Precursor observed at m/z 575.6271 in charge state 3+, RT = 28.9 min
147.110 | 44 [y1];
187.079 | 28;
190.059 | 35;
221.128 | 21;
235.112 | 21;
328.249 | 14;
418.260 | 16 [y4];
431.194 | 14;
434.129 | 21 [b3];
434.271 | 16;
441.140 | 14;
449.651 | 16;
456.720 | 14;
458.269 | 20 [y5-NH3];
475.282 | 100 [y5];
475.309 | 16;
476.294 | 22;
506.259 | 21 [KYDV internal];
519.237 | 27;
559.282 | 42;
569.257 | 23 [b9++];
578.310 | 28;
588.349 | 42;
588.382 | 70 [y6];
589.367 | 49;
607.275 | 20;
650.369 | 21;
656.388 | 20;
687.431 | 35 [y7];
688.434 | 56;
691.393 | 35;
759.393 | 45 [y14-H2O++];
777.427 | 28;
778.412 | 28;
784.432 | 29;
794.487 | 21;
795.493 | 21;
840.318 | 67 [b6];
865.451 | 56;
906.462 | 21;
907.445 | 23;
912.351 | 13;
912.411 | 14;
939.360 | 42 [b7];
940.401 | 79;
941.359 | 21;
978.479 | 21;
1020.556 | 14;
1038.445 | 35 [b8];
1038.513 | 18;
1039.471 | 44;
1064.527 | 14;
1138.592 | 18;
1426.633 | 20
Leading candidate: (+42.01)-M(+15.99)DEKYDVVVLGTGLK
Posterior probability: 99%
Alternatives: none close
Theoretical neutral mass: 1723.8702 Da; Precursor mass error: -6.2 ppm; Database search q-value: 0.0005; Source protein: GDP dissociation inhibitor (X801_06348, A0A1S8WTQ2); Organism: Opisthorchis viverrini; Order taken from the database: M1-E3, K4-D6, T12-L14

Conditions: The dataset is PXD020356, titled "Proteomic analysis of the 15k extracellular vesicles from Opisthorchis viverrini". The sample material stems from Opisthorchis viverrini. Sample details: material: extracellular vesicles pelleting at 15,000 g (microvesicles); extract: EV cargo (luminal) proteins. Digestion protease: trypsin. MS used: TripleTOF 6600.